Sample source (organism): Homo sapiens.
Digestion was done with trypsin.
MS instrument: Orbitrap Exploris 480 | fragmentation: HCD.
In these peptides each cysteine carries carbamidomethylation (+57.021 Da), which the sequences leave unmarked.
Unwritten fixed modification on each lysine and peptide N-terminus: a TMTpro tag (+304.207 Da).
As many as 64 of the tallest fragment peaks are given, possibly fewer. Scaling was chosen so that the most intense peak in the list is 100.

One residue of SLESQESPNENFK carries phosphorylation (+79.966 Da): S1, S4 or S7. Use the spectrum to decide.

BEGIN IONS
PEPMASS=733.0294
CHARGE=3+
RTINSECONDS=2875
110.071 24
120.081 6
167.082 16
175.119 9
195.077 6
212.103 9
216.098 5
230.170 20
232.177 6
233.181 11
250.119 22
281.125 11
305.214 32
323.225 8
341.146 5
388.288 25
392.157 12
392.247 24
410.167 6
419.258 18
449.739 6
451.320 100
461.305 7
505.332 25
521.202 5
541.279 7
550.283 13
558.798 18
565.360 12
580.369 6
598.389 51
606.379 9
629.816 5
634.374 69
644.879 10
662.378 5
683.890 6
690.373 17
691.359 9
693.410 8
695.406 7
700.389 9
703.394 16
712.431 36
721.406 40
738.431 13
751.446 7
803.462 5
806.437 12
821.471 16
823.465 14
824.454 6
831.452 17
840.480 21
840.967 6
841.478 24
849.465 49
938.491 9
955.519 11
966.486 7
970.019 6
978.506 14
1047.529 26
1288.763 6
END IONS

Site assignment: S7 (SLESQES[Phospho]PNENFK). b4 at 721.406, b5 at 849.465 and b6 at 978.506: consistent with S7, not with S4. The signal assigned to b3 at 634.374, b4 at 721.406 and b5 at 849.465 is compatible with S7 and not with S1.

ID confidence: 99%
Fragment assignments: y1 = 451.320; y2 = 598.389; y3 = 712.431; y4 = 841.478; y5 = 955.519; b1 = 392.247; b2 = 505.332; b3 = 634.374; b4 = 721.406; b5 = 849.465; b6 = 978.506; y3-NH3 = 695.406; y4-H2O = 823.465; y4-NH3 = 824.454; y5-NH3 = 938.491; b4-H2O = 703.394; b5-H2O = 831.452; b7-H3PO4 = 1047.529; a3 = 606.379; a4 = 693.410; a5 = 821.471; int(PN) = 212.103; int(SQ) = 216.098; int(PNE) = 341.146; imm F = 120.081; intact tag = 305.214